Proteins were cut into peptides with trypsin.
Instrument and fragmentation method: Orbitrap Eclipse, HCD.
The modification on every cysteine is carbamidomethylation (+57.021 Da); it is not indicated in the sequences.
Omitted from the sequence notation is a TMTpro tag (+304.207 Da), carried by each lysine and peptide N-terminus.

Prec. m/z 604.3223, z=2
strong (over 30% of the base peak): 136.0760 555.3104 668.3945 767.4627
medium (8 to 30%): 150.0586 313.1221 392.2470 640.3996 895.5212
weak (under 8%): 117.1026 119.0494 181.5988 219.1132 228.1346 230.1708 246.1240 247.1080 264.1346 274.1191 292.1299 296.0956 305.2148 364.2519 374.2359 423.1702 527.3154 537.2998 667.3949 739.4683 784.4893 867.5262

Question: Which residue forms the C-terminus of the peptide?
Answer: It is methionine (M).

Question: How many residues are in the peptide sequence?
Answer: Peptide length = 7 residues.

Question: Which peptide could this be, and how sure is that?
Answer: SYLVQYM, probability 0.99

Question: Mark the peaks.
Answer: y1 (150.06) | y2 (313.12) | b1 (392.25) | b2 (555.31) | b3 (668.39) | b4 (767.46) | b5 (895.52) | y3-H2O (423.17) | b2-H2O (537.30) | a1 (364.25) | a2 (527.32) | a3 (640.40) | a4 (739.47) | a5 (867.53) | int(VQ) (228.13) | int(QY-CO) (264.13) | int(QY) (292.13) | imm Y (136.08) | cleaved tag (305.21)

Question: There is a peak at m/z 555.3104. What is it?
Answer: The signal at m/z 555.3104 corresponds to b2, namely the first 2 residues (SY), charge 1+.

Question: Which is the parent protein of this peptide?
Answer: Regulator of nonsense transcripts 1 (Upf1, Q9EPU0), residues 807 to 813.

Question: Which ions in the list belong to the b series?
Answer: b1, b2, b3, b4 and b5.

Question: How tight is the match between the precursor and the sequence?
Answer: The calculated m/z equals 604.3212; accordingly, the error equals +1.7 ppm.